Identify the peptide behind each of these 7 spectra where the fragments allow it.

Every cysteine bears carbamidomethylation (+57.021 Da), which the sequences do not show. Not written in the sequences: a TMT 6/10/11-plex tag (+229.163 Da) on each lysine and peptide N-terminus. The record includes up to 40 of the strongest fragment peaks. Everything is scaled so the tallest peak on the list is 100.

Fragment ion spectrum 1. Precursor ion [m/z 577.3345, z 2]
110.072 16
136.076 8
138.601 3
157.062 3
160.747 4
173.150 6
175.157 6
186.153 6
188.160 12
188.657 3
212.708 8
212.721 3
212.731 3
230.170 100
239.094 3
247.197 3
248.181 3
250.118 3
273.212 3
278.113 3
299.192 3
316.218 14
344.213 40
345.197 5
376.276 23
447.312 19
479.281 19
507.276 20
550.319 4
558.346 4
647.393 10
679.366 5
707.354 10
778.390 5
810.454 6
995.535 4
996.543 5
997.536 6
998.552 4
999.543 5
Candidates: no confident match
Neutral mass: 1152.654 Da

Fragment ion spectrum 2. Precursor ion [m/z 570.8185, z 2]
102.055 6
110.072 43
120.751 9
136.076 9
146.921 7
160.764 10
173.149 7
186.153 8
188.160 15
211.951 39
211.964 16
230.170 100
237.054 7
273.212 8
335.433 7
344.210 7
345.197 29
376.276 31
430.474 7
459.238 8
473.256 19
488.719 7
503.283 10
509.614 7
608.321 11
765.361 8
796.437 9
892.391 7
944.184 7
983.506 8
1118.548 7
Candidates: no reliable match
Neutral mass: 1139.622 Da

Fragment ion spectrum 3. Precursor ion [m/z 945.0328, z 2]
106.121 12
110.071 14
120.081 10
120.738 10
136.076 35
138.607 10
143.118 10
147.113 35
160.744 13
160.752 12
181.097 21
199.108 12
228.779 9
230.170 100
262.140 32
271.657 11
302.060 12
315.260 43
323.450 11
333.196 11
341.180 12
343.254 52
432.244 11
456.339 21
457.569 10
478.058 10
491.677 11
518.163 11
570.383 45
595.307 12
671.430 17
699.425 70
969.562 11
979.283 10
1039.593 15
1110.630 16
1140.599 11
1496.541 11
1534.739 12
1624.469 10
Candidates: unknown
Neutral mass: 1888.051 Da

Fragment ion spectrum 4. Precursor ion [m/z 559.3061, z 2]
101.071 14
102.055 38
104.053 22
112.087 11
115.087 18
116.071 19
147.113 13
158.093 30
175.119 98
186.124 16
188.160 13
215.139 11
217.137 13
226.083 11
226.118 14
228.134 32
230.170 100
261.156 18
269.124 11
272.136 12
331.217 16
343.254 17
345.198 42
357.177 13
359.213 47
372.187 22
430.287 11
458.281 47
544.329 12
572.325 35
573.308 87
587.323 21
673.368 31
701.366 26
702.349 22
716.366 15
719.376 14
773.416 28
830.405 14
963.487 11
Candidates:
1. DLNELER	doubtful
2. DEVQELR	doubtful
Neutral mass: 1116.598 Da
Peaks accounted for under the best match: immonium E = 102.055, immonium R-NH3 = 112.087, y1-NH3+ = 158.093, y1+ = 175.119, tag ion = 230.170, b1+ = 345.198, int LNE = 357.177, a2+ = 430.287, b2+ = 458.281, a3+ = 544.329, b3+ = 572.325, a4+ = 673.368, b4+ = 701.366, y6+ = 773.416

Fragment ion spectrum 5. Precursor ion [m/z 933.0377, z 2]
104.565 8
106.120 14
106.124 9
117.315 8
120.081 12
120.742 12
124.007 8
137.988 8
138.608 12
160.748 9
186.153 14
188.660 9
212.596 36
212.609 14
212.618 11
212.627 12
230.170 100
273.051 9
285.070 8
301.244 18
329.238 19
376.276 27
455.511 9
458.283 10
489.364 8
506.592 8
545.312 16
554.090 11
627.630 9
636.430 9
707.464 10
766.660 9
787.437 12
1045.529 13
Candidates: unknown
Neutral mass: 1864.061 Da

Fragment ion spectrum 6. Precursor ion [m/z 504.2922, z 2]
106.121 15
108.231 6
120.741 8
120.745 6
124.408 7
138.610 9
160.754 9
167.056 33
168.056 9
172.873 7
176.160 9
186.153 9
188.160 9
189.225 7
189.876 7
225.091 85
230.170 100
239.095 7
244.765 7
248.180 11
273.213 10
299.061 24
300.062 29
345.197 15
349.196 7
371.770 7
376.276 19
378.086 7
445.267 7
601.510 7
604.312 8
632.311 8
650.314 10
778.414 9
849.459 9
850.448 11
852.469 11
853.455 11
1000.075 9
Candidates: no reliable match
Neutral mass: 1006.570 Da

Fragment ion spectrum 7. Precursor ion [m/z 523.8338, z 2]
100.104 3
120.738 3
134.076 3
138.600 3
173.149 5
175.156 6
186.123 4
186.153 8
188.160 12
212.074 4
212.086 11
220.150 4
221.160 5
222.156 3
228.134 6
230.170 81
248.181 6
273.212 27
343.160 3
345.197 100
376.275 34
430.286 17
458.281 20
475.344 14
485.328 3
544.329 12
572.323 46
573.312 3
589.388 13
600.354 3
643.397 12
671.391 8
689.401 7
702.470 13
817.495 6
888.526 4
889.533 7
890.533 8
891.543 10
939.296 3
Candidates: no peptide assigned
Neutral mass: 1045.653 Da

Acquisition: organism=Homo sapiens. The sample: strain: HEK293; material: cell lysate; treatment: anti-myc co-immunoprecipitation (PMP22 bait); extract: anti-myc immunoprecipitate; method: TMT 6-plex, MudPIT LC-MS/MS. Digestion was done with trypsin. MS/MS fragmentation: HCD.